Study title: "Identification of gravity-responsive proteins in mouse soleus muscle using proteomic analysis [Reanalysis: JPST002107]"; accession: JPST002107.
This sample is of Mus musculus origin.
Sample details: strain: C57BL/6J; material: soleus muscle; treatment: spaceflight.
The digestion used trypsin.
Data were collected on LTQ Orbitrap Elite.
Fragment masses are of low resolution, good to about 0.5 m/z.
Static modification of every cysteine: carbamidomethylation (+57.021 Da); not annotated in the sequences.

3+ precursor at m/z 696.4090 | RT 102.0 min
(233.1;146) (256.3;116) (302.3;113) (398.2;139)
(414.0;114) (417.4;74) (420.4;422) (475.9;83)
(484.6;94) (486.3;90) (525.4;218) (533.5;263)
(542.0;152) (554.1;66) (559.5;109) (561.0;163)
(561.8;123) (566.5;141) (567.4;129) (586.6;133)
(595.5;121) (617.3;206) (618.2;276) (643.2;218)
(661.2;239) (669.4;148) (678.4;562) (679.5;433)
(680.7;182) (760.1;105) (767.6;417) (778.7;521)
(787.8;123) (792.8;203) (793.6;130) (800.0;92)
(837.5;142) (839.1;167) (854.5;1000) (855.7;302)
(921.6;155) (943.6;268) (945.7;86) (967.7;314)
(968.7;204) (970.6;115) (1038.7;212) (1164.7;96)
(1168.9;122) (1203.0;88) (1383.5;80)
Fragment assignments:
| m/z | ion |
|---|---|
| 420.4 | y4 |
| 533.5 | y5 +L |
| 767.6 | y7 +AY |
| 854.5 | y8 +S |
| 967.7 | y9 +L |
| 484.6 | y9++ |
| 1038.7 | y10 +A |
| 792.8 | b7 |
| 525.4 | b9++ +QE |
| 561.0 | b10++ +A |
| 661.2 | b12++ +LS |
| 837.5 | y8-NH3 |
| 855.7 | y8 isotope |
| 968.7 | y9 isotope |
Call: KKLLPVLQEALSAYLDSAK
P(correct): 0.99
Mods: none | Molecular formula: C96H163N23O28 | Bonds covered: 7 of 18 | Taxon: Mus musculus | Neutral mass: 2086.205 Da | Residues whose order the peaks leave open: K1-L7, Q8-E9, A13-Y14, D16-K19